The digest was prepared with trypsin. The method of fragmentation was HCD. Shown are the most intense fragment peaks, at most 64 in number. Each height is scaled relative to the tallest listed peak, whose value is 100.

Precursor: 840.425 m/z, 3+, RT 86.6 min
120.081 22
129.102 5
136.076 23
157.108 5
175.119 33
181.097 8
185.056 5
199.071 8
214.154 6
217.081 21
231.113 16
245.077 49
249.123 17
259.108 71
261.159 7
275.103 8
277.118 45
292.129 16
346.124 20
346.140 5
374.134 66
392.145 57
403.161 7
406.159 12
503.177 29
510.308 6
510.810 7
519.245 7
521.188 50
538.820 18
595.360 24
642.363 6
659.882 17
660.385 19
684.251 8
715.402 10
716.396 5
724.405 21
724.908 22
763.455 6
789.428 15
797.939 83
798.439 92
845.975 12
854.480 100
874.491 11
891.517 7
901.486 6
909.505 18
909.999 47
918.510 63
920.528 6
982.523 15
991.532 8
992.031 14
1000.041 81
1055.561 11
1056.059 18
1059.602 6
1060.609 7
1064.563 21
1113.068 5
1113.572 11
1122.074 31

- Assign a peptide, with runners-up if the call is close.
  - (+42.01)-FTDDYQLFEELGKGAFSVVRR (almost certain, 99%)

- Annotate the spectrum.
  854.480,y15²⁺
798.439,y14²⁺ iso1
797.939,y14²⁺
1000.041,y17²⁺
259.108,internal-FE-H2O
918.510,y16²⁺
521.188,b4
909.999,y16-NH3²⁺
277.118,internal-FE
175.119,y1
503.177,b4-H2O
595.360,y11²⁺
136.076,immonium Y
724.908,y13²⁺ iso1
120.081,immonium F
724.405,y13²⁺
217.081,internal-TD
660.385,y12²⁺ iso1
538.820,y10²⁺
909.505,y16-H2O²⁺
659.882,y12²⁺
249.123,internal-FE-CO
292.129,internal-YQ
789.428,y14-NH3²⁺
992.031,y17-NH3²⁺ iso1
406.159,b3
845.975,y15-NH3²⁺
874.491,y8-NH3
715.402,y13-H2O²⁺
199.071,internal-TD-H2O
684.251,b5
991.532,y17-NH3²⁺
1060.609,y10-NH3 iso1
519.245,internal-LFEE
261.159,internal-LF
891.517,y8
510.810,y9²⁺ iso1
1059.602,y10-NH3
510.308,y9²⁺
763.455,y6
157.108,y1-H2O

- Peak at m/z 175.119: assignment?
  The ion at m/z 175.119 is y1, corresponding to the last residue (R), charge 1+.

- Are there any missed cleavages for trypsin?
  2 (after K13 and R20).

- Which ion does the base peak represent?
  The peak at m/z 854.480 belongs to y15²⁺, i.e. the last 15 residues (LFEELGKGAFSVVRR), charge 2+.